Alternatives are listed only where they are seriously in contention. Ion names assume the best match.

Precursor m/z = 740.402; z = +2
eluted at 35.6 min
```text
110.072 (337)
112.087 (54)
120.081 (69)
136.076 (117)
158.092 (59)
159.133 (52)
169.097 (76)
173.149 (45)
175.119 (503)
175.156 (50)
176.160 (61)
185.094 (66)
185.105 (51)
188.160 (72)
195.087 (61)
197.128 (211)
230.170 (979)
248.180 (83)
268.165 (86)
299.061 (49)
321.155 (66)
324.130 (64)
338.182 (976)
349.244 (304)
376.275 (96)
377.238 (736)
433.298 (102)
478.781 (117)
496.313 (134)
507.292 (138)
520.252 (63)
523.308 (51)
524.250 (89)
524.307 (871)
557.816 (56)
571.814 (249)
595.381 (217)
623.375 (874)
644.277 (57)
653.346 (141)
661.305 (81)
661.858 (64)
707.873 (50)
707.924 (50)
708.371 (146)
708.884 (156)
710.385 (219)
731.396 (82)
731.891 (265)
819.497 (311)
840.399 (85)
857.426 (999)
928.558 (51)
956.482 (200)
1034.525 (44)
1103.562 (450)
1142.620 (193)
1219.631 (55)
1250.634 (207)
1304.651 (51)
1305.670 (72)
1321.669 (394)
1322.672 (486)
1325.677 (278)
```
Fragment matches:
- y1 +R, 175.119
- y2 +Y, 338.182
- y4 +GE, 524.250
- y5 +H, 661.305
- y7 +PV, 857.426
- y9 +FV, 1103.562
- b1 +[TMT6plex]-F, 377.238
- b2 +F, 524.307
- b3 +V, 623.375
- b5 +PV, 819.497
- b6^2+ +H, 478.781
- b7^2+ +G, 507.292
- b8 +E, 1142.620
- b8^2+, 571.814
- b9 +Y, 1305.670
- b9^2+, 653.346
- y1-NH3, 158.092
- y2-NH3, 321.155
- y5-NH3, 644.277
- y7-NH3, 840.399
- a1, 349.244
- a2, 496.313
- a3, 595.381
- precursor-H2O^2+, 731.396
- precursor-NH3^2+, 731.891
- int(HG), 195.087
- int(VP), 197.128
- int(HGE), 324.130
- int(PVHGE), 520.252
- immonium H, 110.072
- immonium R-NH3, 112.087
- immonium F, 120.081
- immonium Y, 136.076
- intact tag, 230.170
Match: [TMT6plex]-FFVPVHGEYR
Match probability: 0.99
Alternative assignments: none close
Mods: a TMT 6/10/11-plex tag on the N-terminus | Theoretical neutral mass: 1478.7873 Da | Protein match: Ribonuclease J (rnj, A0ABX6NHR6) | Protein positions: 384-393 | Protein's organism: Oceanidesulfovibrio marinus | Order not fixed by the main ion series: P4-V5

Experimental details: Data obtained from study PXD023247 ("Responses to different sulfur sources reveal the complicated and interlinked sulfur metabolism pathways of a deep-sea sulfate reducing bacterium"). Organism of origin: Oceanidesulfovibrio marinus. Sample conditions: run type: fraction series; strain: CS1; material: cells. Digestion protease: trypsin. Instrument: Q Exactive Plus; fragmentation: HCD.